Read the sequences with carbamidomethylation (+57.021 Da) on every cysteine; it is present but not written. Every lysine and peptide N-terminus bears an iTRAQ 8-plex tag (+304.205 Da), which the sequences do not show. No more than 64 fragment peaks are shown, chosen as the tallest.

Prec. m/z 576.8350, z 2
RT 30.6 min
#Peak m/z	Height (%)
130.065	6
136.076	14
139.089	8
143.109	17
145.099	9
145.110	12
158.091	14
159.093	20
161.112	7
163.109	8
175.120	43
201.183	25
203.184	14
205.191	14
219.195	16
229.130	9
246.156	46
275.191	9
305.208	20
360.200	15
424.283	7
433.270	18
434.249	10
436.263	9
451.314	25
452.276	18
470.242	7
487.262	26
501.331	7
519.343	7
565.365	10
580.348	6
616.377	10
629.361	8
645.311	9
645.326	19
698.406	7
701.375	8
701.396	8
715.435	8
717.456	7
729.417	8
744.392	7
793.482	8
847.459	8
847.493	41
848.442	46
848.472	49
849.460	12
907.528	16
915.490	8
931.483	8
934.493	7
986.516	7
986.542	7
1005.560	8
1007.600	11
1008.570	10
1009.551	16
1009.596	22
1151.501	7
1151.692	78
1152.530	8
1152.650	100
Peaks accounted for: 175.12 (y1), 246.16 (y2), 360.20 (y3), 701.40 (y6), 452.28 (b1), 565.37 (b2), 793.48 (b4), 907.53 (b5), 158.09 (y1-17), 229.13 (y2-17), 424.28 (a1)
Peptide call: FLLDNAR, good / FQLVDAR, speculative
Molecular formula: C45[13C]7H85N14[15N]O14; Precursor mass error: -4.4 ppm; Share of listed intensity explained: 18%; Protein's organism: Felis catus; Observed mass: 1151.655 Da; Order not fixed by the main ion series: L3-D4

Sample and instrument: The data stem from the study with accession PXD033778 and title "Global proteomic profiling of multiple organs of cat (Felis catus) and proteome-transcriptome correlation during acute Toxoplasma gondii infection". Species of origin: Felis catus. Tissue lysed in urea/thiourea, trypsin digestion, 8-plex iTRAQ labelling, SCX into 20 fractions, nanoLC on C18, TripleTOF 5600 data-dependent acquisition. Experimental condition: time: 7 days post-infection. Cleaved with trypsin. For these measurements the instrument was TripleTOF 5600.